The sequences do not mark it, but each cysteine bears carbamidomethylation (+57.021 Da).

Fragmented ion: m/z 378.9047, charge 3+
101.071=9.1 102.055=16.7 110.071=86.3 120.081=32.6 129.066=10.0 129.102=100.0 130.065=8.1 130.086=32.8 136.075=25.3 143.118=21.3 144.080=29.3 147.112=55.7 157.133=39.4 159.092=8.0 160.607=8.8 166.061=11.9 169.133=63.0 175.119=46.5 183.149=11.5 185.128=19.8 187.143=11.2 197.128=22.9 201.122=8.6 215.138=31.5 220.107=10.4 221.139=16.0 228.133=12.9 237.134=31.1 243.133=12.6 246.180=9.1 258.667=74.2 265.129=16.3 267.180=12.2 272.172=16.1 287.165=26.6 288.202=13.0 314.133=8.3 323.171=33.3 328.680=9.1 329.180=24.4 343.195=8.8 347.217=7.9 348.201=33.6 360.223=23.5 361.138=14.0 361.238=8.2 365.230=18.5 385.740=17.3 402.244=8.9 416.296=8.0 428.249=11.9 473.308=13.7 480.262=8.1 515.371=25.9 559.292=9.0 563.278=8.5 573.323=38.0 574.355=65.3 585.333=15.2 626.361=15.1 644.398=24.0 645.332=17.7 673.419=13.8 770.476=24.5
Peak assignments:
110.07	Imm-H
129.10	y1-18
130.09	y1-17
147.11	y1
246.18	y2
272.17	b5-18^2+
329.18	int TLN
343.20	y3-17
347.22	b3-18
348.20	b3-17
360.22	y3
365.23	b3
385.74	y7^2+
428.25	int VTLN
473.31	y4
574.36	y5
673.42	y6
770.48	y7
Proposed sequence: KVHPVTLNVK
Conf.: secure, 99%
Mods: none
Theoretical neutral mass: 1133.6921 Da
Precursor mass error: +0.2 ppm
Cleavages seen: 7 of 9
Protein: Hydrocephalus-inducing protein homolog (HYDIN, Q4G0P3)
Species: Homo sapiens
Residues the ladder does not order: K1-H3

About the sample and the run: Organism of origin: Homo sapiens. Protein cleavage by trypsin. Fragmentation technique: HCD.